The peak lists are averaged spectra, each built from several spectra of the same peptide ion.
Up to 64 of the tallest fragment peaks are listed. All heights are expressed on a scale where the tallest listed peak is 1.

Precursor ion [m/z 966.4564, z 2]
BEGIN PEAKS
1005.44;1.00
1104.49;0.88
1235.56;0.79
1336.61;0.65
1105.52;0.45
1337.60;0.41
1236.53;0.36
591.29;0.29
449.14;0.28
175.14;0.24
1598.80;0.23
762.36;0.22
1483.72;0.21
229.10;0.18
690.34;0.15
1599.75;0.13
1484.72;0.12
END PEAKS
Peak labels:
m/z 175.14: y(1)
m/z 591.29: y(5)
m/z 690.34: y(6)
m/z 1005.44: y(9)
m/z 1104.49: y(10)
m/z 1235.56: y(11)
m/z 1336.61: y(12)
m/z 1483.72: y(13)
m/z 1598.80: y(14)
m/z 449.14: b(4)
m/z 1105.52: y(10) iso1
m/z 1236.53: y(11) iso1
m/z 1337.60: y(12) iso1
m/z 1484.72: y(13) iso1
m/z 1599.75: y(14) iso1
Plausible peptides:
1) FSVDFTMVEDAVESLSR 99%
Molecular formula: C84H130N20O30S; Monoisotopic mass: 1930.8982 Da; Intensity explained: 94%; Backbone bonds with an ion: 9 of 16; Residues the ladder does not order: F1-V3, E9-A11, E13-S16

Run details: The biological material was derived from Zea mays. Peptide fragmentation: HCD. The fragment scans are low resolution (about ±0.5 m/z).